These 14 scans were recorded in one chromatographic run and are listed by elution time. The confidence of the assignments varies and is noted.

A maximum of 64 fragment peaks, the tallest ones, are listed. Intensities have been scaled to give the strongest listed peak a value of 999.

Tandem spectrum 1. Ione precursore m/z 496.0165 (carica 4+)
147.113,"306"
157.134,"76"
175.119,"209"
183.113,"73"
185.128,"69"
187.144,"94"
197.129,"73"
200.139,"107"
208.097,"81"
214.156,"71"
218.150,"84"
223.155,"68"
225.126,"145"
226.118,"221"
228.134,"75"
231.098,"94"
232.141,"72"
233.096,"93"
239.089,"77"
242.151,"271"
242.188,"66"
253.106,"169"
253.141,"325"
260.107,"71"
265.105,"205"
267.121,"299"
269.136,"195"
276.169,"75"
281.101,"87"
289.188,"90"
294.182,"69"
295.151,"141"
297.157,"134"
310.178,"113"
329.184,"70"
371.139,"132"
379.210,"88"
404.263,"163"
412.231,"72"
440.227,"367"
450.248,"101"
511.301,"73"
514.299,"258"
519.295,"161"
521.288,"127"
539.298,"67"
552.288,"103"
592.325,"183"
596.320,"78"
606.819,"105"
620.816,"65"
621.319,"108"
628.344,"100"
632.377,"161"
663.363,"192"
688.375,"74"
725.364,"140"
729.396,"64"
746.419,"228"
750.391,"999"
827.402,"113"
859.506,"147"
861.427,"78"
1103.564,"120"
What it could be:
#1 (+27.99)-RTPGVGEHQLHINPQAAK (prob. 0.85)
Calculated mass: 1980.0290 Da | Residues the ladder does not order: R1-G4, H8-L10, P14-Q15
Assigned peaks: 440.227 [b4] | 147.113 [y1] | 514.299 [y5] | 725.364 [b7] | 297.157 [int(PQA)] | 521.288 [b5-H2O] | 1103.564 [b10] | 200.139 [y2-H2O] | 552.288 [b10++] | 628.344 [y6] | 289.188 [y3] | 379.210 [int(HQL)] | 218.150 [y2] | 596.320 [b6] | 511.301 [a5] | 412.231 [a4] | 539.298 [b5] | 620.816 [b11++]

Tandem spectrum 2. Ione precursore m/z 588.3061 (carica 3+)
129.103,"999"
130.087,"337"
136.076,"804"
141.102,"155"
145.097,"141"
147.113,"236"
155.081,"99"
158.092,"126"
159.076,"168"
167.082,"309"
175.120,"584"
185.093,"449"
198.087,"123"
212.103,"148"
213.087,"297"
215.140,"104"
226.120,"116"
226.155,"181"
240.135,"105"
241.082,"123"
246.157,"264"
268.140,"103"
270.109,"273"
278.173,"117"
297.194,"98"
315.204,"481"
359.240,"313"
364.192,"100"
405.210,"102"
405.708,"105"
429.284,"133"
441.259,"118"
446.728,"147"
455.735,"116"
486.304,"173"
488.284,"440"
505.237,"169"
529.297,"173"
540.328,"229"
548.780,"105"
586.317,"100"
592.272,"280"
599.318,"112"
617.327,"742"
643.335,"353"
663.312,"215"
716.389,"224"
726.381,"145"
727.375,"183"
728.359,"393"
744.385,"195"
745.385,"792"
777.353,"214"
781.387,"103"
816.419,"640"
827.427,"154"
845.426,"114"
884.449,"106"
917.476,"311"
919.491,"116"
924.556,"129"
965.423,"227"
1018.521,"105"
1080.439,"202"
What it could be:
#1 QRLMGGTTTAQEEIAR picked at isotope +1 (prob. 0.99)
Calculated mass: 1760.8839 Da | Residues the ladder does not order: Q1-M4
Assigned peaks: 745.385 [y6] | 617.327 [y5] | 816.419 [y7] | 175.120 [y1] | 488.284 [y4] | 728.359 [y6-NH3] | 643.335 [b6] | 359.240 [y3] | 917.476 [y8] | 246.157 [y2] | 716.389 [a7] | 744.385 [b7] | 727.375 [y6-H2O] | 529.297 [b4] | 159.076 [int(GT)] | 827.427 [b8-H2O] | 726.381 [b7-H2O] | 158.092 [y1-NH3] | 845.426 [b8] | 599.318 [y5-H2O] | 1018.521 [y9] | 268.140 [b2-NH3] | 586.317 [b5] | 364.192 [y6-H2O++]

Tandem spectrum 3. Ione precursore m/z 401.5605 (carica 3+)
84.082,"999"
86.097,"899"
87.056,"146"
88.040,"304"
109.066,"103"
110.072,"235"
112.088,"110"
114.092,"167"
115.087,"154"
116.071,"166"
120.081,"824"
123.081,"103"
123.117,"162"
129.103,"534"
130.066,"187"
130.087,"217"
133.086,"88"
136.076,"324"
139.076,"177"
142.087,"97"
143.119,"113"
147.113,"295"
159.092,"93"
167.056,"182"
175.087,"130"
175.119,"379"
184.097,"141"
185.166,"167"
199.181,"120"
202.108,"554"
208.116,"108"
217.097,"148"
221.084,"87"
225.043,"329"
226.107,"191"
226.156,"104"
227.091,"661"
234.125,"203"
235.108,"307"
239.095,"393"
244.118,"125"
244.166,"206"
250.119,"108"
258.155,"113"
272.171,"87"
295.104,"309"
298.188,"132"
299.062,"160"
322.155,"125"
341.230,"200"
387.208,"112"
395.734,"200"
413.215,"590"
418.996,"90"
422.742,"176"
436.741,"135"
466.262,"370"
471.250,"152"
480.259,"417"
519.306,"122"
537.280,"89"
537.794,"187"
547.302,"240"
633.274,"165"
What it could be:
#1 (+27.99)-IRDFRGVSPK (prob. 0.85)
Calculated mass: 1201.6568 Da | Residues the ladder does not order: F4-G6
Assigned peaks: 84.082 [immonium K-NH3] | 86.097 [immonium L/I] | 120.081 [immonium F] | 413.215 [b3] | 129.103 [y1-H2O] | 480.259 [b8++] | 88.040 [immonium D] | 147.113 [y1] | 130.087 [y1-NH3] | 244.166 [y2] | 395.734 [y7++] | 114.092 [a1] | 471.250 [b8-H2O++] | 436.741 [b7++] | 298.188 [b2] | 387.208 [b6++] | 112.088 [immonium R-NH3] | 226.156 [y2-H2O] | 142.087 [b1]

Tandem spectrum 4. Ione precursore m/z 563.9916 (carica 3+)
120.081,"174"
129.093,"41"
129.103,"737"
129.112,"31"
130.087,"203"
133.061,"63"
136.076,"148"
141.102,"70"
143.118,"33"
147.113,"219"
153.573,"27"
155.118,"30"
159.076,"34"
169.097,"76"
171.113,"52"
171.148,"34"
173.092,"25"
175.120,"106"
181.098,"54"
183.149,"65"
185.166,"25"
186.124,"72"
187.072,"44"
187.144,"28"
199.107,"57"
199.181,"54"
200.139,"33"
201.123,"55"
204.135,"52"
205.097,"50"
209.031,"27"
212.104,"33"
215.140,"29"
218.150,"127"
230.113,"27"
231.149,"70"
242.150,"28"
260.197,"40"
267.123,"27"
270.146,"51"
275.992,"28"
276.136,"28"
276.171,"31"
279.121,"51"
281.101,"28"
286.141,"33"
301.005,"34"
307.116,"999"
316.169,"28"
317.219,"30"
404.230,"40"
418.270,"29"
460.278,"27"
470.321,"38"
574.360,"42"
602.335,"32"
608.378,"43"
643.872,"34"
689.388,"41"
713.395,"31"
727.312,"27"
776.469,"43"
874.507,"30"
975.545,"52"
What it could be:
#1 KFGAPTITK(+57.02)DGVTVAK (prob. 0.75)
Assigned peaks: 129.103 [y1-H2O] | 147.113 [y1] | 130.087 [y1-NH3] | 120.081 [immonium F] | 218.150 [y2] | 201.123 [y2-NH3] | 975.545 [y9] | 270.146 [int(APT)] | 574.360 [y6] | 689.388 [y7] | 404.230 [b4] | 643.872 [y12++] | 200.139 [y2-H2O] | 602.335 [b6] | 276.171 [b2] | 874.507 [y8] | 317.219 [y3] | 418.270 [y4] | 316.169 [b3-NH3] | 276.136 [int(FGA)]

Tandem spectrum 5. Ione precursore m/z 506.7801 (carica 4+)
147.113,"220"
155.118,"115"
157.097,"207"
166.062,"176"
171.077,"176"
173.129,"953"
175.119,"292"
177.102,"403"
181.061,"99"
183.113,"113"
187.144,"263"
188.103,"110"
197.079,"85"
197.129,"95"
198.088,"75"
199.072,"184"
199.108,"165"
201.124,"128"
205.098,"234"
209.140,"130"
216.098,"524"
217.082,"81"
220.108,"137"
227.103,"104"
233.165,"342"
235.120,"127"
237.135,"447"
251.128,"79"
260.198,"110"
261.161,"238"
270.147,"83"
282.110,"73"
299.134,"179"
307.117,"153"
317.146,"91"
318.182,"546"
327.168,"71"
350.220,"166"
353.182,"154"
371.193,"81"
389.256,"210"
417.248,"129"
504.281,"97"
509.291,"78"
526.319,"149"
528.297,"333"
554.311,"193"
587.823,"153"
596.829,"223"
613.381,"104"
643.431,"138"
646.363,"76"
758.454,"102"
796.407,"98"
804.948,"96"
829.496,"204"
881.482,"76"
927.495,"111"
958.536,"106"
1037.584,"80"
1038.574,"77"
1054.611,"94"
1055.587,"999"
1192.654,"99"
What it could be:
#1 TNTVGFIVHPEAN(+0.98)RVQIK (prob. 0.95)
Calculated mass: 2023.0851 Da | Residues the ladder does not order: T1-N2, G5-I7, R14-Q16
Assigned peaks: 1055.587 [y9] | 318.182 [int(GFI)] | 216.098 [b2] | 528.297 [y9++] | 596.829 [y10++] | 147.113 [y1] | 829.496 [y7] | 199.072 [b2-NH3] | 299.134 [b3-H2O] | 350.220 [int(IVH)] | 587.823 [y10-H2O++] | 643.431 [y5] | 417.248 [int(VGFI)] | 260.198 [y2] | 188.103 [a2] | 958.536 [y8] | 758.454 [y6] | 1192.654 [y10] | 804.948 [y14++] | 317.146 [b3] | 1037.584 [y9-H2O] | 1038.574 [y9-NH3] | 646.363 [y11++] | 198.088 [b2-H2O]

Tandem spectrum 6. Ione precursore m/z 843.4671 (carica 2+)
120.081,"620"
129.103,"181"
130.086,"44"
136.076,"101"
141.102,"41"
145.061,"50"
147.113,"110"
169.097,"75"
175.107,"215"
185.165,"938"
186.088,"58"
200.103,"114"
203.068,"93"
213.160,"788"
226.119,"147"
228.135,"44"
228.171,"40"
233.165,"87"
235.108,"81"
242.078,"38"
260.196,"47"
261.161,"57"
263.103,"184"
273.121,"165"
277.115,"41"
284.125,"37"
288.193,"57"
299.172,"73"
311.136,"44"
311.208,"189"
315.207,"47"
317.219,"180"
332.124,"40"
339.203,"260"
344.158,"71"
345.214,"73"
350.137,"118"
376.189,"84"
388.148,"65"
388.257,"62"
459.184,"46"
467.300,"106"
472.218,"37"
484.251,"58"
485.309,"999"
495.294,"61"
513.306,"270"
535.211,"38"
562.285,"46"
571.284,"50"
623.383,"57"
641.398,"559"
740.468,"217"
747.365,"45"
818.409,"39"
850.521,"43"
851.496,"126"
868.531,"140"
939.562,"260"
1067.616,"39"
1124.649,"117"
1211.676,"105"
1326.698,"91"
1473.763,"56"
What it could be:
#1 VLFDSGQAQVK(+27.99)PAGLK (prob. 0.90)
Calculated mass: 1684.9148 Da | Residues the ladder does not order: V1-L2
Assigned peaks: 485.309 [y5] | 185.165 [a2] | 213.160 [b2] | 120.081 [immonium F] | 641.398 [y6] | 339.203 [int(PAGL)] | 939.562 [y9] | 740.468 [y7] | 263.103 [int(FD)] | 129.103 [y1-H2O] | 317.219 [y3] | 273.121 [int(SGQ)] | 226.119 [int(PAG)] | 868.531 [y8] | 851.496 [y8-NH3] | 350.137 [int(FDS)] | 1124.649 [y11] | 200.103 [int(QA)] | 147.113 [y1] | 1211.676 [y12] | 203.068 [int(DS)] | 1326.698 [y13] | 233.165 [int(LF-CO)] | 376.189 [int(LFD)] | 235.108 [int(FD-CO)] | 169.097 [int(PA)] | 299.172 [int(AQV)] | 344.158 [int(SGQA)] | 388.148 [int(DSGQ)] | 388.257 [y4] | 186.088 [int(GQ)] | 261.161 [int(LF)] | 1473.763 [y14] | 145.061 [int(SG)] | 260.196 [y2] | 562.285 [b5] | 747.365 [b7] | 130.086 [y1-NH3] | 228.135 [int(QV)] | 141.102 [int(PA-CO)] | 332.124 [int(FDS-H2O)] | 1067.616 [y10] | 818.409 [b8]

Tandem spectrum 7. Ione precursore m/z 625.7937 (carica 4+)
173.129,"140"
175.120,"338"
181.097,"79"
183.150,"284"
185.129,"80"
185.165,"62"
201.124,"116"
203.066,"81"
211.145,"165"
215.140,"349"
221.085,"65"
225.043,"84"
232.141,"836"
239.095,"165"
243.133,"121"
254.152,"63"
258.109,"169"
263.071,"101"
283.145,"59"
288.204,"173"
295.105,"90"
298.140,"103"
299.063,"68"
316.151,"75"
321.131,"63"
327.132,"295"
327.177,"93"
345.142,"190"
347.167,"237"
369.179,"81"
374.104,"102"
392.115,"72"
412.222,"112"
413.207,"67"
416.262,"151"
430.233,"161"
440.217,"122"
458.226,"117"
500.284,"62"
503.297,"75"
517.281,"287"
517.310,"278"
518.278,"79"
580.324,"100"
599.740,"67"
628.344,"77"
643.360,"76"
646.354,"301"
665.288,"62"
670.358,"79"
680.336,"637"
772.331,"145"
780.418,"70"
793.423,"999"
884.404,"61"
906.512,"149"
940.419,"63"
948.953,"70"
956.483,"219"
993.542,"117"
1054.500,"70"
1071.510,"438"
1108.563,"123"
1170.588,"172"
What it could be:
#1 LEDM(+15.99)VKDSEEHVDYFETQLR picked at isotope +1 (prob. 0.99)
Calculated mass: 2498.1271 Da | Residues the ladder does not order: L1-E2, D3-K6, D7-H11
Assigned peaks: 793.423 [y6] | 1071.510 [y8] | 215.140 [a2] | 175.120 [y1] | 646.354 [y5] | 517.310 [y4] | 956.483 [y7] | 288.204 [y2] | 1170.588 [y9] | 430.233 [int(VKDS)] | 416.262 [y3] | 772.331 [b13++] | 243.133 [b2] | 374.104 [int(EDM(+15.99)-H2O)] | 628.344 [y5-H2O] | 392.115 [int(EDM(+15.99))] | 1054.500 [y8-NH3] | 665.288 [b11++] | 500.284 [y4-NH3] | 884.404 [y14++]

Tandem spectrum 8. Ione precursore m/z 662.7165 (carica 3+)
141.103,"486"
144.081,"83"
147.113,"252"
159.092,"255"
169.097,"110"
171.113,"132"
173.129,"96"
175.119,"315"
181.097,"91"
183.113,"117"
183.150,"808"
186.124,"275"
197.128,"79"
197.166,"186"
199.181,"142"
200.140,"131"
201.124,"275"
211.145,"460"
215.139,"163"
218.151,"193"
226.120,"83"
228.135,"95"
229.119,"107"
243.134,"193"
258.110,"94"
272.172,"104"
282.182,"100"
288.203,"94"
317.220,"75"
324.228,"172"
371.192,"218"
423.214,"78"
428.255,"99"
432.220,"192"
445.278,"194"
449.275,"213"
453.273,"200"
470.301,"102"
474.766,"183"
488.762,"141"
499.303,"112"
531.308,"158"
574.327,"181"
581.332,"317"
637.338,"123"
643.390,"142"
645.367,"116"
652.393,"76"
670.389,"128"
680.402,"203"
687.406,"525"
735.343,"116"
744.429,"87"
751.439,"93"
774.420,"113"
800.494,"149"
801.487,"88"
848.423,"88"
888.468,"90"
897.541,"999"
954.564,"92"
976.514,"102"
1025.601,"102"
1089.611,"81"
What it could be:
#1 (+57.02)-KISSM(+15.99)KDLLPILEQVAK (prob. 0.50)
#2 K(+57.02)ISSM(+15.99)KDLLPILEQVAK (prob. 0.40)
Assigned peaks (best match): 897.541 [y8] | 183.150 [int(LP-CO)] | 687.406 [y6] | 141.103 [b2-H2O++] | 211.145 [int(LP)] | 581.332 [int(PILEQ)] | 186.124 [b1] | 201.124 [y2-NH3] | 147.113 [y1] | 371.192 [int(LEQ)] | 449.275 [y8++] | 680.402 [int(PILEQV)] | 453.273 [int(PILE)] | 445.278 [y4] | 243.134 [int(LE)] | 218.151 [y2] | 432.220 [b7++] | 574.327 [y5] | 324.228 [int(LLP)] | 215.139 [int(LE-CO)] | 800.494 [y7] | 488.762 [b8++] | 171.113 [int(VA)] | 200.140 [y2-H2O] | 229.119 [int(DL)] | 976.514 [b8] | 470.301 [int(KDLL)] | 1025.601 [b9-CH4SO] | 282.182 [b2-NH3] | 428.255 [y4-NH3] | 228.135 [b4-H2O++] | 258.110 [int(EQ)] | 1089.611 [b9] | 423.214 [b7-H2O++] | 317.220 [y3]

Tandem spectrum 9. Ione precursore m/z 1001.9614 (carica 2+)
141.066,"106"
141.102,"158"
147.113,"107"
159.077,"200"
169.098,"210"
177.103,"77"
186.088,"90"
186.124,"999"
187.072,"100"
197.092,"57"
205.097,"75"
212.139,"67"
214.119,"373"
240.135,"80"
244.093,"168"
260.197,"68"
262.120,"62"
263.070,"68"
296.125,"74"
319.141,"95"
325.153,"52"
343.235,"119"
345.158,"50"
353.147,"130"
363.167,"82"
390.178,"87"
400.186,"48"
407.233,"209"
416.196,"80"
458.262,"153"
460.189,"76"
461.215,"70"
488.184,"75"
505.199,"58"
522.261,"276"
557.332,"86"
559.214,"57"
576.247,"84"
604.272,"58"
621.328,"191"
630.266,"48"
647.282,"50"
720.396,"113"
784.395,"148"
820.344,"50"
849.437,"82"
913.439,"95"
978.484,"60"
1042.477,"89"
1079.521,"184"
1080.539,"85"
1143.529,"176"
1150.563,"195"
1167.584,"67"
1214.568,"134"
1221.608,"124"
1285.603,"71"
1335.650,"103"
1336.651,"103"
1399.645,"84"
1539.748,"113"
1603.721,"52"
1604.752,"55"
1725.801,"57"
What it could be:
#1 NVN(+0.98)AGFNAATEEYVDM(+15.99)IK (prob. 0.95)
Calculated mass: 2001.8990 Da | Residues the ladder does not order: N1-V2, N3-A4, G5-F6
Assigned peaks: 186.124 [a2] | 214.119 [b2] | 522.261 [y4] | 407.233 [y3] | 159.077 [int(N(+0.98)A-CO)] | 1150.563 [y10-CH4SO] | 621.328 [y5] | 1079.521 [y9-CH4SO] | 1143.529 [y9] | 244.093 [int(N(+0.98)AG)] | 458.262 [y4-CH4SO] | 784.395 [y6] | 1214.568 [y10] | 1221.608 [y11-CH4SO] | 343.235 [y3-CH4SO] | 720.396 [y6-CH4SO] | 147.113 [y1] | 1336.651 [y12-CH4SO isotope] | 1335.650 [y12-CH4SO] | 187.072 [int(N(+0.98)A)] | 319.141 [int(GFN)] | 913.439 [y7] | 186.088 [int(NA)] | 1042.477 [y8] | 390.178 [int(AGFN)] | 557.332 [y5-CH4SO] | 1399.645 [y12] | 849.437 [y7-CH4SO] | 177.103 [int(GF-CO)] | 205.097 [int(GF)] | 1285.603 [y11] | 260.197 [y2] | 263.070 [int(DM(+15.99))] | 262.120 [int(FN)] | 978.484 [y8-CH4SO] | 604.272 [b6] | 197.092 [b2-NH3] | 1725.801 [y16-CH4SO] | 1603.721 [y14] | 400.186 [b4]

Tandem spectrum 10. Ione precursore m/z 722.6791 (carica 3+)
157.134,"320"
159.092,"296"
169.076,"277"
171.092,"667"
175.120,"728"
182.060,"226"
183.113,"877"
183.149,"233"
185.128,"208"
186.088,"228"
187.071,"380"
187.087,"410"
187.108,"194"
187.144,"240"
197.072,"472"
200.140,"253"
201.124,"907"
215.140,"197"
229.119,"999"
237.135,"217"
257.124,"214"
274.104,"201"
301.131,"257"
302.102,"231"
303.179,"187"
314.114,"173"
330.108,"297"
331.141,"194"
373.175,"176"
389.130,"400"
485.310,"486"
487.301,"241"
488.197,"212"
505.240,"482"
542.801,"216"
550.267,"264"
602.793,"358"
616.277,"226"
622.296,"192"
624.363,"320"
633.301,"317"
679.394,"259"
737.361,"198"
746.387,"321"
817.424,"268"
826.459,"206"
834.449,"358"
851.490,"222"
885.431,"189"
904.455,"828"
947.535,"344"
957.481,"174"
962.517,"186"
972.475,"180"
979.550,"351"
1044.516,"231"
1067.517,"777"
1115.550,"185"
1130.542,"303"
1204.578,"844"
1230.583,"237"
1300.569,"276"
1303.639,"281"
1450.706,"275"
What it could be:
#1 LDSGEDVFVHYSALQGD(-18.01)GFK (prob. 0.85)
Calculated mass: 2165.0065 Da | Residues the ladder does not order: L1-D2, S3-G4, E5-V7, G16-K20
Assigned peaks: 229.119 [b2] | 201.124 [a2] | 1204.578 [y11] | 904.455 [y9] | 1067.517 [y10] | 505.240 [y5] | 389.130 [int(DSGE)] | 602.793 [y11++] | 746.387 [y7] | 633.301 [y6] | 1303.639 [y12] | 1450.706 [y13] | 817.424 [y8] | 550.267 [b10++] | 616.277 [y6-NH3] | 274.104 [int(SGE)] | 373.175 [b4]

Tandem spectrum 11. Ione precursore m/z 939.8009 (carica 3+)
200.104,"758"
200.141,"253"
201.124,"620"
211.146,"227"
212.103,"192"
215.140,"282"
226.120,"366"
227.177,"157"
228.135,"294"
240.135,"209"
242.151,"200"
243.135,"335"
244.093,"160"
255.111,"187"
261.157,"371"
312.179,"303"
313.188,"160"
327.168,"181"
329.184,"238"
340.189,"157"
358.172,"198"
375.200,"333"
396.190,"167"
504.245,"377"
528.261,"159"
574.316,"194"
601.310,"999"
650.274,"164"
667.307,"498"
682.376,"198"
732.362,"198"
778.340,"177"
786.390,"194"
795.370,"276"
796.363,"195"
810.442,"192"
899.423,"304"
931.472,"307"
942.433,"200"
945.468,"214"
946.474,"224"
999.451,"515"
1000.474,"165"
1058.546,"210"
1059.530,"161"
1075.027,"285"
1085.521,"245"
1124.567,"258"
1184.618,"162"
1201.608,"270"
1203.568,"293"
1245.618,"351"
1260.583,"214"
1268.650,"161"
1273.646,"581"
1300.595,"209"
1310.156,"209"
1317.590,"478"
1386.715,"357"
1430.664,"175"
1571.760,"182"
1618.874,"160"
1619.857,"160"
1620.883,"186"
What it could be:
#1 SLQGSSVTDRLEIIGGGFGFQYENNK picked at isotope +1 (prob. 0.99)
Calculated mass: 2815.3777 Da | Residues the ladder does not order: S1-L2, G4-E12, G16-F18, N25-K26
Assigned peaks: 201.124 [b2] | 1273.646 [b12] | 999.451 [y8] | 667.307 [y5] | 1317.590 [y12] | 504.245 [y4] | 261.157 [y2] | 1386.715 [b13] | 375.200 [y3] | 228.135 [int(IGG)] | 795.370 [y6] | 329.184 [b3] | 1260.583 [y11] | 942.433 [y7] | 358.172 [y3-NH3] | 778.340 [y6-NH3] | 1430.664 [y13] | 650.274 [y5-NH3]

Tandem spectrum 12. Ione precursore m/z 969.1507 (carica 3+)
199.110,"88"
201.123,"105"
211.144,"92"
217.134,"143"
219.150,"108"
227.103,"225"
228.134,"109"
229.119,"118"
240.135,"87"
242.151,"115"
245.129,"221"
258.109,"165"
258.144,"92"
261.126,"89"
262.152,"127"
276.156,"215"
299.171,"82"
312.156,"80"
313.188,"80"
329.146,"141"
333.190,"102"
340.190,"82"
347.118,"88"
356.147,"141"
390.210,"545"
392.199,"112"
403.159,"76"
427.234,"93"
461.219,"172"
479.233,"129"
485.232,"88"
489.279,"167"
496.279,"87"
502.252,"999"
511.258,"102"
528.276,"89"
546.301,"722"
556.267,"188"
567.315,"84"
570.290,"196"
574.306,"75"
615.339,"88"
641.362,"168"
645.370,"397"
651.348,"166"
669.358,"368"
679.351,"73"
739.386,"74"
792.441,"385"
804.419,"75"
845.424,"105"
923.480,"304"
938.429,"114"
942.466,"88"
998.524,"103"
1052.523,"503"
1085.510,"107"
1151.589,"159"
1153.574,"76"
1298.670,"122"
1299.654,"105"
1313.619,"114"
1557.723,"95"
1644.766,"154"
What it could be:
#1 AIAGEAGVPFFSISGSDFVEMFVGVGASR picked at isotope +1 (prob. 0.99)
Calculated mass: 2903.4164 Da | Residues the ladder does not order: A1-G4, E5-G7, P9-I13, S14-D17, S28-R29
Assigned peaks: 546.301 [y6] | 390.210 [y4] | 1052.523 [y10] | 645.370 [y7] | 792.441 [y8] | 669.358 [b8] | 923.480 [y9] | 245.129 [int(PF)] | 570.290 [b7] | 641.362 [a8] | 489.279 [y5] | 651.348 [b8-H2O] | 258.109 [int(AGE)] | 1151.589 [y11] | 1644.766 [y16] | 217.134 [int(PF-CO)] | 329.146 [int(AGEA)] | 479.233 [int(PFFS)] | 262.152 [y2] | 1298.670 [y12] | 229.119 [int(VE)] | 242.151 [int(IAG)] | 392.199 [int(PFF)] | 228.134 [int(AGV)] | 201.123 [int(SI)] | 333.190 [y3] | 258.144 [int(ISG)] | 347.118 [int(SGSD)] | 240.135 [int(ISG-H2O)] | 313.188 [b4] | 679.351 [int(PFFSIS)]

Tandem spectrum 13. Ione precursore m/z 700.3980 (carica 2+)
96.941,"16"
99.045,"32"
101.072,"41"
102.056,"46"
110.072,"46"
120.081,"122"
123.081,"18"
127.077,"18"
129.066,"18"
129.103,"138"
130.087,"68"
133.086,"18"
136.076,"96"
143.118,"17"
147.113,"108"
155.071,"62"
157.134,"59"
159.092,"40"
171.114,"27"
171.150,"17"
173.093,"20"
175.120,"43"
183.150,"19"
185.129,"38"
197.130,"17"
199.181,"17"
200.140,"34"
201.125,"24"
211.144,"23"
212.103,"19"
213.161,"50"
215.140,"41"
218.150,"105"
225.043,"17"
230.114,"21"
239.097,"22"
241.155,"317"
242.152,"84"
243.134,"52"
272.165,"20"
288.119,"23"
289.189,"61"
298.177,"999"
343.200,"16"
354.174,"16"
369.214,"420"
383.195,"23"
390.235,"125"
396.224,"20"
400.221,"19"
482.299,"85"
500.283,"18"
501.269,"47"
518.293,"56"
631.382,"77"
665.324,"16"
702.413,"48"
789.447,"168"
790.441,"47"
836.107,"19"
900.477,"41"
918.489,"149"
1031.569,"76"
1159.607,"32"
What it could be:
#1 (+27.99)-VIGAIESALQTAAK (prob. 0.90)
Calculated mass: 1398.7718 Da | Residues the ladder does not order: V1-I2
Assigned peaks: 298.177 [b3] | 369.214 [b4] | 241.155 [b2] | 789.447 [y8] | 918.489 [y9] | 129.103 [y1-H2O] | 390.235 [y4] | 147.113 [y1] | 218.150 [y2] | 482.299 [b5] | 242.152 [int(LQ)] | 631.382 [y6] | 1031.569 [y10] | 130.087 [y1-NH3] | 289.189 [y3] | 157.134 [int(AI-CO)] | 518.293 [y5] | 243.134 [int(IE)] | 213.161 [a2] | 702.413 [y7] | 501.269 [y5-NH3] | 102.056 [immonium E] | 101.072 [immonium Q] | 215.140 [int(IE-CO)] | 900.477 [y9-H2O] | 185.129 [int(AI)] | 200.140 [y2-H2O] | 171.114 [int(IG)] | 201.125 [y2-NH3] | 288.119 [int(ESA)] | 230.114 [int(QT)] | 173.093 [int(TA)] | 272.165 [y3-NH3] | 212.103 [int(QT-H2O)] | 400.221 [int(SALQ)] | 129.066 [int(GA)] | 500.283 [y5-H2O] | 143.118 [int(IG-CO)] | 343.200 [y7-NH3++]

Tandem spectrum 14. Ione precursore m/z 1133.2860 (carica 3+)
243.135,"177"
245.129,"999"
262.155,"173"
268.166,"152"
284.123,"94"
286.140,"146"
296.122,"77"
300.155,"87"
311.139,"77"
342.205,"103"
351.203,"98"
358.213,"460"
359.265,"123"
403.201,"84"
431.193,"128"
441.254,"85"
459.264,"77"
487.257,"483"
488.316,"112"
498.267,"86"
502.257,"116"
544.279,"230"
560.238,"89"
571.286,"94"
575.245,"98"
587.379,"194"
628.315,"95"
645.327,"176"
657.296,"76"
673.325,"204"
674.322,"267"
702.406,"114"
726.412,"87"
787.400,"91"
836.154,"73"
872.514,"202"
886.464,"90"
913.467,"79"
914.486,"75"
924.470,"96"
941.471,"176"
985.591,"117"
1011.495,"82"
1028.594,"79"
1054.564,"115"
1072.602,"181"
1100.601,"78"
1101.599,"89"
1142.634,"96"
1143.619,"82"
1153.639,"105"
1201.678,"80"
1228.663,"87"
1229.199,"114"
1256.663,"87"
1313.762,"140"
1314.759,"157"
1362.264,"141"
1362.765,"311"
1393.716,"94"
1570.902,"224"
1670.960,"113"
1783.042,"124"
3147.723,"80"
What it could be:
#1 GEPFLEPGLPESFNVLVKELQSLGLDVELVK picked at isotope +2 (prob. 0.70)
#2 GEPFLEPGLPESFN(+0.98)VLVKELQSLGLDVELVK picked at isotope +1 (prob. 0.15)
Assigned peaks (best match): 487.257 [int(EPFL)] | 358.213 [int(PFL)] | 1362.765 [y25++ isotope] | 544.279 [b5] | 1570.902 [y14] | 673.325 [b6] | 872.514 [y8] | 587.379 [y5] | 645.327 [a6] | 1314.759 [y12 isotope] | 268.166 [int(PGL)] | 286.140 [int(GLD)] | 1362.264 [y25++] | 1313.762 [y12] | 431.193 [b4] | 1783.042 [y16] | 359.265 [y3] | 985.591 [y9] | 702.406 [y6] | 488.316 [y4] | 342.205 [int(VEL)] | 575.245 [int(PESFN)] | 284.123 [b3] | 1228.663 [y22++] | 403.201 [a4]

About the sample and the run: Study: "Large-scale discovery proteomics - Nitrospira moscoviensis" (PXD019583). Species of origin: Nitrospira moscoviensis. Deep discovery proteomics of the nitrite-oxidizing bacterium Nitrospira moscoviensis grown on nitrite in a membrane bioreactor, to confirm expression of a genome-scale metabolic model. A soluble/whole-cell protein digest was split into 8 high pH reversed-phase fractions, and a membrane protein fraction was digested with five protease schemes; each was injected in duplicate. Sample details: strain: M-1; genome: NZ_CP011801.1; material: cells; medium: NOB mineral salts medium with nitrite; setting: membrane bioreactor, steady state; extract: membrane protein fraction (DDM solubilised). Cleavage enzyme: trypsin. Analysis was carried out on Q Exactive.